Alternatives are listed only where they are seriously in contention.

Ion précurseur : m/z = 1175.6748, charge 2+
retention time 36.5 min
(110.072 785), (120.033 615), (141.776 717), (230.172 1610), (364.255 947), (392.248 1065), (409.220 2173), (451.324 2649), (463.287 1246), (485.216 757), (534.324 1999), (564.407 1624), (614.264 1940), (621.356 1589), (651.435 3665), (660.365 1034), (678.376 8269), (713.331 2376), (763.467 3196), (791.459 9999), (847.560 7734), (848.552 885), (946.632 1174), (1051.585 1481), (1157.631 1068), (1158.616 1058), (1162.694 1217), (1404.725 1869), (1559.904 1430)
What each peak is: 451.324 y1+ +K(tmtpro), 564.407 y2+ +L, 651.435 y3+ +S, 847.560 y5+ +PV, 946.632 y6+ +V, 1162.694 y8+ +SE, 1559.904 y11+ +PYH, 392.248 b1+ +(tmtpro)-S, 463.287 b2+ +A, 534.324 b3+ +A, 621.356 b4+ +S, 678.376 b5+ +G, 791.459 b6+ +I, 1051.585 b8+ +PY, 1404.725 b11+ +HSE, 660.365 b5-H2O+, 364.255 a1+, 763.467 a6+, 485.216 int. PYHS, 614.264 int. PYHSE, 713.331 int. PYHSEV, 110.072 imm H
Possible peptides: {"(tmtpro)-SAASGIPYHSEVPVSLK(tmtpro)": 0.99}
PTMs: a TMTpro tag on the N-terminus and a TMTpro tag on K17
Matched intensity: 88%
Bond coverage: 13 of 16
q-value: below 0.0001
Organism: Mus musculus
Observed mass: 2349.335 Da

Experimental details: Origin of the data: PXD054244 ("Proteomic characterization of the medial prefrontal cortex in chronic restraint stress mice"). The sample material stems from Mus musculus. The sample: material: medial prefrontal cortex. Digestion: trypsin. Data acquired on Orbitrap Fusion Lumos.